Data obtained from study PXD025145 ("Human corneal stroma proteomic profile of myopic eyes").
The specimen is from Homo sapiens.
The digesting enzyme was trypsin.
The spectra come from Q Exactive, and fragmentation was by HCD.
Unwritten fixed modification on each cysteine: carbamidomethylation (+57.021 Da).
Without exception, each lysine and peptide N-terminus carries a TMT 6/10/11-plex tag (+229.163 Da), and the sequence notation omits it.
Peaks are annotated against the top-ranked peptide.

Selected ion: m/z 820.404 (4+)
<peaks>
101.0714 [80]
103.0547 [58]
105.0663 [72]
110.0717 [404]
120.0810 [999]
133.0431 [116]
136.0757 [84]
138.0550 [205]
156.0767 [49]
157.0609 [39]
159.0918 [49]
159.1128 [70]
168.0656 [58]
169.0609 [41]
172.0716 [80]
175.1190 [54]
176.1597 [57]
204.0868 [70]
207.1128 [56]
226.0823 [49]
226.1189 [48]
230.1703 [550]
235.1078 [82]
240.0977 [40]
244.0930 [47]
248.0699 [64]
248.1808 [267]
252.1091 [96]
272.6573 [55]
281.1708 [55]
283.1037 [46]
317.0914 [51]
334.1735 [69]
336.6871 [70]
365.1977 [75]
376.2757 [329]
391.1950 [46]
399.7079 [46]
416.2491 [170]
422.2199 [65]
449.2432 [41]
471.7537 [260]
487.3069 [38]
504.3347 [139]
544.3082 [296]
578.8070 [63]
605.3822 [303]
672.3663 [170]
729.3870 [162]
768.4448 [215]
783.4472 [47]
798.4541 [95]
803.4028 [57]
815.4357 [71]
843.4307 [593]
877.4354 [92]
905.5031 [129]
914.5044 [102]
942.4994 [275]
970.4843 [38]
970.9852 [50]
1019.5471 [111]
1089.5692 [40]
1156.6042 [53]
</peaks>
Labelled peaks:
Q immonium 101.0714
H immonium 110.0717
F immonium 120.0810
C(cam) immonium 133.0431
Y immonium 136.0757
W immonium 159.0918
internal GN 172.0716
internal FS-CO 207.1128
cleaved tag 230.1703
internal FS 235.1078
internal SC 248.0699
internal HN 252.1091
internal VFS 334.1735
y1 376.2757
b1 416.2491
y2-NH3 487.3069
y2 504.3347
b2 544.3082
y7^2 578.8070
y3 605.3822
b3 672.3663
b4 729.3870
y4 768.4448
a5 815.4357
b5 843.4307
y12^2 877.4354
y5 905.5031
a6 914.5044
b6 942.4994
y14^2 970.4843
y14^2 13C 970.9852
y6 1019.5471
b7 1089.5692
y7 1156.6042
Leading candidate: WQQGNVFSCSVM(+15.99)HEALHNHYTQK at M+3
Posterior probability: 0.85
Alternative assignments: WQQGNVFSCSVMH(+15.99)EALHNHYTQK at M+3 0.15
The fragments leave the site open.
Formula: C138[13C]8H217N39[15N]2O41S2
Matched intensity: 73%
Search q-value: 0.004
Measured neutral mass: 3277.587 Da (M+3 peak)